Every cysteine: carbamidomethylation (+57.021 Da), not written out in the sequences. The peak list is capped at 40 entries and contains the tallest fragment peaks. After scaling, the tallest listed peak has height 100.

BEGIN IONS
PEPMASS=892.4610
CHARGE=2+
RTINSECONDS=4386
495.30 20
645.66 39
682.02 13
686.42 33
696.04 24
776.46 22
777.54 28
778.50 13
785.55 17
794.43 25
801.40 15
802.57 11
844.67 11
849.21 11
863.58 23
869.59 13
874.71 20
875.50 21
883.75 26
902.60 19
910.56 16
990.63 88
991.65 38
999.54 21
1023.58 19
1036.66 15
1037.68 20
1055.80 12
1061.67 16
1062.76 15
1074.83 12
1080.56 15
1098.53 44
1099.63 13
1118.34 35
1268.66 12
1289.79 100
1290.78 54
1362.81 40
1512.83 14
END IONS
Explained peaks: 495.30: b4+ | 645.66: y12++ | 696.04: y13++ | 776.46: b7-H2O+ | 777.54: y14++ | 794.43: b7+ | 875.50: y8-H2O+ | 883.75: prec-H2O++ | 990.63: y9+ | 991.65: y9+ iso1 | 1061.67: y10+ | 1289.79: y12+ | 1290.78: y12+ iso1
Top hit: VMYTPMAPGNYLISVK
Match confidence: 0.90
Mods: none; Formula: C82H130N18O22S2; Calculated monoisotopic mass: 1782.9048 Da; Intensity explained: 50%; Bond coverage: 5 of 15; Order not fixed by the main ion series: V1-M2, P5-M6, P8-K16

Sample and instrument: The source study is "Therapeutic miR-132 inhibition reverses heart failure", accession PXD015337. Taxon: Rattus norvegicus. Recorded for this sample: material: neonatal rat cardiomyocytes, membrane protein fraction. Digestion protease: trypsin. Mass spectrometer: Orbitrap Fusion Lumos. Expect fragment mass errors of up to 0.5 m/z.